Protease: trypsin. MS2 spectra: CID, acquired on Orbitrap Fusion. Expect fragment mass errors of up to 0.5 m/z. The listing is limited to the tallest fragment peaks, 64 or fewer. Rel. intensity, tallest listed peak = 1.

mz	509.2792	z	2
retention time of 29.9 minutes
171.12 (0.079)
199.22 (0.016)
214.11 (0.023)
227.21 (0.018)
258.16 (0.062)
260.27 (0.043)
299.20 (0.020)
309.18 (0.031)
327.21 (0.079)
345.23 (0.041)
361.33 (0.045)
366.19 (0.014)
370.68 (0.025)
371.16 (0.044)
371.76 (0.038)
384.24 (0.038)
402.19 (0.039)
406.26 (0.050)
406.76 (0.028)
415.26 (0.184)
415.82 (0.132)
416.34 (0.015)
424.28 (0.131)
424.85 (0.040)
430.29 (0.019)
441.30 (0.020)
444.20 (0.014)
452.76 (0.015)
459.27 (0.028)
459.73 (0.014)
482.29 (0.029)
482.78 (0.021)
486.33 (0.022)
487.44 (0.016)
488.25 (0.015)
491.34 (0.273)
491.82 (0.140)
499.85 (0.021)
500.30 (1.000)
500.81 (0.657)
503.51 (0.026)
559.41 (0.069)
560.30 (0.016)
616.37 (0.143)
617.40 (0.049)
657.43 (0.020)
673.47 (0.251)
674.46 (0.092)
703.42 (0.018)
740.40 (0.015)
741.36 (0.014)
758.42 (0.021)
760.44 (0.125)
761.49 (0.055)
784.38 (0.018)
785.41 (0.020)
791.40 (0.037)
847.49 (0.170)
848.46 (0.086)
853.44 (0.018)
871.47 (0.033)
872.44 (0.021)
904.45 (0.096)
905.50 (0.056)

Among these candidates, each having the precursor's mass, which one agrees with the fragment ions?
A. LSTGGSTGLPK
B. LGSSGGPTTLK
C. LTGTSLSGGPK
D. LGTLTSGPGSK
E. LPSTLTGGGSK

B, i.e. LGSSGGPTTLK.

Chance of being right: 99%
What each peak is: [(500.30, "precursor-H2O++"), (673.47, "y7"), (415.26, "y9-H2O++"), (847.49, "y9"), (616.37, "y6"), (424.28, "y9++"), (760.44, "y8"), (904.45, "y10"), (674.46, "y7 13C"), (848.46, "y9 13C"), (171.12, "b2"), (327.21, "b4-H2O"), (559.41, "y5"), (258.16, "b3"), (905.50, "y10 13C"), (761.49, "y8 13C"), (617.40, "y6 13C"), (361.33, "y3"), (260.27, "y2"), (345.23, "b4"), (402.19, "b5"), (384.24, "b5-H2O"), (871.47, "b10"), (459.27, "b6"), (758.42, "b9"), (872.44, "b10 13C"), (441.30, "b6-H2O"), (560.30, "y5 13C")]